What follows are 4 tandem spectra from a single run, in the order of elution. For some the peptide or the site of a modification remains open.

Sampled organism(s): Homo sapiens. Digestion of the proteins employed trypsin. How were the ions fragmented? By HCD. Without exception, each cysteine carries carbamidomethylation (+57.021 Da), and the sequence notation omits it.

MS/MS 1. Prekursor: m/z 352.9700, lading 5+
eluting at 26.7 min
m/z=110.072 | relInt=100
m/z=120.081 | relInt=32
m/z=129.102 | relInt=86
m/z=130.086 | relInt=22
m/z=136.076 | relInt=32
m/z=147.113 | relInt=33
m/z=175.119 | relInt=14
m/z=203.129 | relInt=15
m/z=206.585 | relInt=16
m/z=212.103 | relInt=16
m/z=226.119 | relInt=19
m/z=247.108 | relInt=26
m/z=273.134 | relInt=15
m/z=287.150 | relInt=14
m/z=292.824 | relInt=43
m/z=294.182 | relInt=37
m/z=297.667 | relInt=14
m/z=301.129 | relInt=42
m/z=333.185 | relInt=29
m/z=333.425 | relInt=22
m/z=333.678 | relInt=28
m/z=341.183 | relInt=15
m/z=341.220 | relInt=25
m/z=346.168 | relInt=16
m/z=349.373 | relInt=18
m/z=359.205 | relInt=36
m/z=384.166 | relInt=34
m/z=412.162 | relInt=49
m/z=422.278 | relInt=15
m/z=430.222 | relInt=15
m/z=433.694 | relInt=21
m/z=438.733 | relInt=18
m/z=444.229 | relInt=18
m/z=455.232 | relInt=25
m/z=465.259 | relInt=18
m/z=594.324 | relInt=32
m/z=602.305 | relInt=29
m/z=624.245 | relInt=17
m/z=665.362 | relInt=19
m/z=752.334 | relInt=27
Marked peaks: y1 +K = 147.113, y2 +F = 294.182, y3 +K = 422.278, y5 +GD = 594.324, y5²⁺ = 297.667, y6 +A = 665.362, y6²⁺ = 333.185, y8²⁺ +PN = 438.733, y8³⁺ = 292.824, y1-H2O = 129.102, y1-NH3 = 130.086, y3-NH3²⁺ = 203.129, y8-NH3²⁺ = 430.222, b3-H2O = 412.162, b3-H2O²⁺ = 206.585, b5-H2O = 624.245, b6-H2O = 752.334, precursor-H2O⁵⁺ = 349.373, internal PN = 212.103, internal YH-CO = 273.134, internal YH = 301.129, internal PDK = 341.183, immonium H = 110.072, immonium F = 120.081, immonium Y = 136.076
Proposed sequence: EYHPDKN(deam)PNAGDKFK
Probability correct: 0.75
Other candidates: EYHPDKNPN(deam)AGDKFK, 0.10

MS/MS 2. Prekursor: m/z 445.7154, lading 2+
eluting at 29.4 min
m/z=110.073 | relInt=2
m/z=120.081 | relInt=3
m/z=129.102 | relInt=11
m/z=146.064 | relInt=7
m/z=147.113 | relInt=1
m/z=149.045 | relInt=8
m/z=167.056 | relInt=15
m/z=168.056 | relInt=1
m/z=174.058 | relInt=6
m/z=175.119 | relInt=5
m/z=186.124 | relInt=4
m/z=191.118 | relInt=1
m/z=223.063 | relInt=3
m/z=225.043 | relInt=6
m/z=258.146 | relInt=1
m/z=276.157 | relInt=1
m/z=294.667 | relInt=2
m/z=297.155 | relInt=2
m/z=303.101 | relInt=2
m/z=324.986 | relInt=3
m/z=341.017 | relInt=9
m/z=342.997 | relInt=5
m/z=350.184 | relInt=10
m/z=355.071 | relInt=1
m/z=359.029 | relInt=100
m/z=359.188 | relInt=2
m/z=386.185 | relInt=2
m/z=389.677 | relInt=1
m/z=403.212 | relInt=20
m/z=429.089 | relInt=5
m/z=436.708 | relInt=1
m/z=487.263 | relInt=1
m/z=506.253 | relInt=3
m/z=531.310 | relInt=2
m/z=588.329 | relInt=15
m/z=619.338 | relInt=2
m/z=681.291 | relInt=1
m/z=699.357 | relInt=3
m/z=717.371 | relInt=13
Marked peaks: y1 +R = 175.119, y3 +PM = 403.212, y4 +K = 531.310, y5 +G = 588.329, y5²⁺ = 294.667, y6 +E = 717.371, y6²⁺ = 359.188, b1 +(ac)-M = 174.058, b2 +E = 303.101, y3-NH3 = 386.185, y6-H2O = 699.357, y6-H2O²⁺ = 350.184, a1 = 146.064, precursor-H2O²⁺ = 436.708
Proposed sequence: (ac)-MEGKPMR
Probability correct: 0.99
Intensity explained: 32%
Residues the ladder does not order: P5-M6

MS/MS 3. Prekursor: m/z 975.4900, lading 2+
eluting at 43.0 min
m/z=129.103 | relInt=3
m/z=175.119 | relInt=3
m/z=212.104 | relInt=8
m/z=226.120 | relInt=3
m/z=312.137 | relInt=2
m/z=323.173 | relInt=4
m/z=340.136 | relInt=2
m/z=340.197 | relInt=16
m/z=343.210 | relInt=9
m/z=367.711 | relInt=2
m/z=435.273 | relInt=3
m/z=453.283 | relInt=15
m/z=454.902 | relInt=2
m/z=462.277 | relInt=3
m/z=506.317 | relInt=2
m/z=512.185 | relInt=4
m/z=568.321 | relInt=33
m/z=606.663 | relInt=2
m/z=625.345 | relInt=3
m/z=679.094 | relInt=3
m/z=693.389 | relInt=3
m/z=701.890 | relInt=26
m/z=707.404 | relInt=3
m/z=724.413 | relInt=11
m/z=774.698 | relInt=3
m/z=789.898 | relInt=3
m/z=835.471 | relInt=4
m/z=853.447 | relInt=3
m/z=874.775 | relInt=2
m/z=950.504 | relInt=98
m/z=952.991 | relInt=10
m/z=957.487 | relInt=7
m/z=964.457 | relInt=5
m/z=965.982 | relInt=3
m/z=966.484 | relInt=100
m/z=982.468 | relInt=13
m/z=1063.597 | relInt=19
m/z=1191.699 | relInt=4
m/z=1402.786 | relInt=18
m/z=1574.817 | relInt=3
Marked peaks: y1 +R = 175.119, y3 +PA = 343.210, y5 +PQ = 568.321, y7 +GV = 724.413, y8 +E = 853.447, y9 +P = 950.504, y10 +L = 1063.597, y11 +K = 1191.699, y13 +PN = 1402.786, y13²⁺ = 701.890, y15 +GD = 1574.817, y13-NH3²⁺ = 693.389, y16-H2O²⁺ = 835.471, b9-NH3 = 982.468, precursor-H2O²⁺ = 965.982, precursor-NH3²⁺ = 966.484, internal PN = 212.104, internal PQ = 226.120, internal PQP = 323.173, internal PNK = 340.197, internal PNKL = 453.283
Proposed sequence: CTLGDPNKLPEGVPQPAR picked at isotope +1
Probability correct: 0.90
Intensity explained: 86%
Residues the ladder does not order: C1-L3, G4-D5, P6-N7, G12-V13, P14-Q15, P16-A17

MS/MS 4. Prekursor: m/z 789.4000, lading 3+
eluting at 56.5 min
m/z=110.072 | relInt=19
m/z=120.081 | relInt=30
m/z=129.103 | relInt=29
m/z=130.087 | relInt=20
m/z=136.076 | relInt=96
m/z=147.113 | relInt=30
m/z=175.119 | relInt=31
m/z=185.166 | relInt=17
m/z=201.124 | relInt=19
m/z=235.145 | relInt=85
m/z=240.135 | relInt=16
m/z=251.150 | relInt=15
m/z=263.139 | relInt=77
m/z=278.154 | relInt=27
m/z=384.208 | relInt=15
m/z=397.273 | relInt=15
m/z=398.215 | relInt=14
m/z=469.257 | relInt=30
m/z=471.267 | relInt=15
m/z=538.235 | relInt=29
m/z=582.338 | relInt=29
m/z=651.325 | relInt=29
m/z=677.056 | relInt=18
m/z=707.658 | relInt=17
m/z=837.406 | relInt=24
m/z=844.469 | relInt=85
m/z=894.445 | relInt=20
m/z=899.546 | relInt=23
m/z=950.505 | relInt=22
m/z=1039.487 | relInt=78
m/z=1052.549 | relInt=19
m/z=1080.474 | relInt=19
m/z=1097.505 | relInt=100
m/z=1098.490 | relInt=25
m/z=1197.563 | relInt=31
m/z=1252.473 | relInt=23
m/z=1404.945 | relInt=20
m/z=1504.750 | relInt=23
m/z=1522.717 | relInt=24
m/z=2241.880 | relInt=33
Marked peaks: y1 +K = 147.113, y2 +M = 278.154, y4 +ME = 538.235, y5 +L = 651.325, y7 +SV = 837.406, y9 +SD = 1039.487, y11 +SA = 1197.563, y14 +PVQ(deam) = 1522.717, b2 +VY = 263.139, b7 = 844.469, b8²⁺ +P = 471.267, y1-H2O = 129.103, y1-NH3 = 130.087, a2 = 235.145, internal LH = 251.150, internal AFLH = 469.257, immonium H = 110.072, immonium F = 120.081, immonium Y = 136.076
Proposed sequence: VYAFLHIPVQ(deam)SASDSVLMEMK
Probability correct: 0.80
Other candidates: VYAFLHIPVQSASDSVLMEMK picked at isotope +1, 0.20